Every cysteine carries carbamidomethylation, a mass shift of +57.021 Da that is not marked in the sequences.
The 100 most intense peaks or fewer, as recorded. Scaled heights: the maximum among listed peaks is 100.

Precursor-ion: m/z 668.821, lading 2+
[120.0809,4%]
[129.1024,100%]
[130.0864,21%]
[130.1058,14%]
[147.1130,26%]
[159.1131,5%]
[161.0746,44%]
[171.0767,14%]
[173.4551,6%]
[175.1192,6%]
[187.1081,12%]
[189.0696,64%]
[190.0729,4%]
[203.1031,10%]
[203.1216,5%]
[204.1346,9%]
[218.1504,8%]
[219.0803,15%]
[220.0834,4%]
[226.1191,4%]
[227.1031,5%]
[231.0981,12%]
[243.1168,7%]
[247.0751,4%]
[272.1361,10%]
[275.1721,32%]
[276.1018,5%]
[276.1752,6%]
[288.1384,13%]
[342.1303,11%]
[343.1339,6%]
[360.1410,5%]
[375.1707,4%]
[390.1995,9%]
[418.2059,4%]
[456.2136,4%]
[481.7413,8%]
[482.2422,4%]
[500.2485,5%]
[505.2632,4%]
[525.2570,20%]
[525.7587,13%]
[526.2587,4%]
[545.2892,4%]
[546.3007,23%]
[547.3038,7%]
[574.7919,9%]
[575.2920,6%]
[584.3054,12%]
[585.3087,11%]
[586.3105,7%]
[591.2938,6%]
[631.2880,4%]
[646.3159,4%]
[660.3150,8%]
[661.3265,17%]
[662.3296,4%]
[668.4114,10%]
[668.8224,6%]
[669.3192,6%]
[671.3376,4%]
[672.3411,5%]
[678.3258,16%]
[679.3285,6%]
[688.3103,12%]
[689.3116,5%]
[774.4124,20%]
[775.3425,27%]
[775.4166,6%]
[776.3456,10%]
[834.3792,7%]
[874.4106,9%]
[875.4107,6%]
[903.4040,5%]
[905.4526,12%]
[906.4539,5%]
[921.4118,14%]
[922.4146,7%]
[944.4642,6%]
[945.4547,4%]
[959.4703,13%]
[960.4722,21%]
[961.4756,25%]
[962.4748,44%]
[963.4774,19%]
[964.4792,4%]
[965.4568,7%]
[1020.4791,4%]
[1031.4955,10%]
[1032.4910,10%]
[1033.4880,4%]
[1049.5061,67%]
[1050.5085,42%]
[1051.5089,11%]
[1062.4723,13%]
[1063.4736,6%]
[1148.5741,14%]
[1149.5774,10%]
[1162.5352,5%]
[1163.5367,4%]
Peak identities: 129.10 y(1)-18, 130.09 y(1)-17, 130.11 y(1)-18+i, 147.11 y(1), 159.11 internal VS-28, 161.07 a(2), 187.11 internal VS, 189.07 b(2), 190.07 b(2)+i, 218.15 y(2), 272.14 internal DR, 275.17 y(3), 276.10 internal SGM, 276.18 y(3)+i, 288.14 b(3), 375.17 b(4), 390.20 y(4), 481.74 y(9)(2+), 482.24 y(9)(2+)+i, 500.25 internal IDRN[Deamidated], 525.26 y(10)(2+), 525.76 y(10)(2+)+i, 526.26 y(10)(2+)+2i, 546.30 y(5), 547.30 y(5)+i, 574.79 y(11)(2+), 575.29 y(11)(2+)+i, 660.32 p-17(2+), 661.33 y(6), 662.33 y(6)+i, 668.82 p(2+), 669.32 p(2+)+i, 774.41 y(7), 775.42 y(7)+i, 905.45 y(8), 906.45 y(8)+i, 944.46 y(9)-18, 945.45 y(9)-17, 962.47 y(9), 963.48 y(9)+i, 964.48 y(9)+2i, 1031.50 y(10)-18, 1032.49 y(10)-18+i, 1033.49 y(10)-18+2i, 1049.51 y(10), 1050.51 y(10)+i, 1051.51 y(10)+2i, 1062.47 b(10), 1063.47 b(10)+i, 1148.57 y(11), 1149.58 y(11)+i
Possible identities:
1. GMVSGMIDRN[Deamidated]GAK: very high
Modifications: deamidation on N10; Molecular formula: C53H93N17O19S2; Calculated monoisotopic mass: 1335.6275 Da; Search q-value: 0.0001; Neutral mass: 1335.627 Da

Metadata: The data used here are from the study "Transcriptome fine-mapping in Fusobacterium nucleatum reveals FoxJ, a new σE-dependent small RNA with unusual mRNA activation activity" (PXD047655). The sample comes from Fusobacterium nucleatum subsp. nucleatum ATCC 23726. Sample conditions: strain: ATCC 23726; material: cells; genome: NZ_CP028109.1. Enzymatic digestion was performed using trypsin. The instrument in this experiment was Orbitrap Fusion; ions were fragmented by HCD.